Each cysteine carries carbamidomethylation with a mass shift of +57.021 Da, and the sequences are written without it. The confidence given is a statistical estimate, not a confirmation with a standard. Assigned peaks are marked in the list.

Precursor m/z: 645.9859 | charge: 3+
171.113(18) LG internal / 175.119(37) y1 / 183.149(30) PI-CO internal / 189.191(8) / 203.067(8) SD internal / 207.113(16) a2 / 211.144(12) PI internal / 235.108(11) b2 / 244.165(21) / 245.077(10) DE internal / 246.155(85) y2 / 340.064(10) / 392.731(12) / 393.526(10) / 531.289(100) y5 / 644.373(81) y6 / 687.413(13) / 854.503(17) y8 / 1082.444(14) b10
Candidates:
  AYFGPSQSDEPILGLDAR (prob. 90%)
Mods: none
Formula: C86H130N22O29
Error: -0.8 ppm
Explained intensity: 85%
Bonds covered: 6 of 17
Protein: NADH-quinone oxidoreductase subunit M (nuoM, Q9I0J0)
Position in protein: 445-462
Precursor neutral mass: 1934.936 Da

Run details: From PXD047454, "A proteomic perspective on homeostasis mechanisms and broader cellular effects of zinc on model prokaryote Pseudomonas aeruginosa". Biological source: Pseudomonas aeruginosa PAO1. Recorded for this sample: material: cells; medium: M9 minimal medium; time: 16 h (mid-log phase). Cleavage enzyme: trypsin. Mass spectrometer used: Q Exactive.